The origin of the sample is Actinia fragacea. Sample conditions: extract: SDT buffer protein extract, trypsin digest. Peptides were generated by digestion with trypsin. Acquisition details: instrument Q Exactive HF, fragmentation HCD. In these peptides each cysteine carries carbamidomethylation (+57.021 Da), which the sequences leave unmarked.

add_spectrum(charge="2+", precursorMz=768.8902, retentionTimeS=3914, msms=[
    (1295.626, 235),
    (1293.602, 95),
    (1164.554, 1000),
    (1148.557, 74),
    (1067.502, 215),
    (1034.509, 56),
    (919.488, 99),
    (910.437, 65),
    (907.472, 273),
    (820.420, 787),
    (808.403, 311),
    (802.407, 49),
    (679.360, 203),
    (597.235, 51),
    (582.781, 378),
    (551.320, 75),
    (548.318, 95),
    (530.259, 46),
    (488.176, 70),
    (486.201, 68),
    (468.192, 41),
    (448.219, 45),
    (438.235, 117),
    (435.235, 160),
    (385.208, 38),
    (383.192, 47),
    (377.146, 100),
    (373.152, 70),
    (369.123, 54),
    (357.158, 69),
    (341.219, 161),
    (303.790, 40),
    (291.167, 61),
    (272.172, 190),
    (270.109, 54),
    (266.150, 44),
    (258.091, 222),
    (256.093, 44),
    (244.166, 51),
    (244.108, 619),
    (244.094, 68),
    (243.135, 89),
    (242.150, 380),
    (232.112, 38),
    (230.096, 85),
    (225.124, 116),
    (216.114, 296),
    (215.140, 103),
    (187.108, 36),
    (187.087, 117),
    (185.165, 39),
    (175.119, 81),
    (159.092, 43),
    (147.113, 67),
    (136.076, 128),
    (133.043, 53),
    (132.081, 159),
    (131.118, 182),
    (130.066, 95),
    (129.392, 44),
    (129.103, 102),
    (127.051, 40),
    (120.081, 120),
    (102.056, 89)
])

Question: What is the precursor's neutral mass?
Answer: The m/z less the proton mass (1.00728), all multiplied by 2, is 1535.766 Da.

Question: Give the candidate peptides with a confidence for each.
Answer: IQFNDVPGDIFSGK, probability 99%

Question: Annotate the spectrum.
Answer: y1 +K (147.113), y3 +SG (291.167), y4 +F (438.235), y5 +I (551.320), y8 +PGD (820.420), y9 +V (919.488), y10 +D (1034.509), y11 +N (1148.557), y12 +F (1295.626), b2 +IQ (242.150), y1-H2O (129.103), y2-NH3 (187.108), y8-H2O (802.407), b2-NH3 (225.124), int. PGD (270.109), int. FND (377.146), int. PGDI (383.192), int. PGDIF (530.259), imm. F (120.081)

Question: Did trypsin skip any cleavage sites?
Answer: Missed cleavages: none.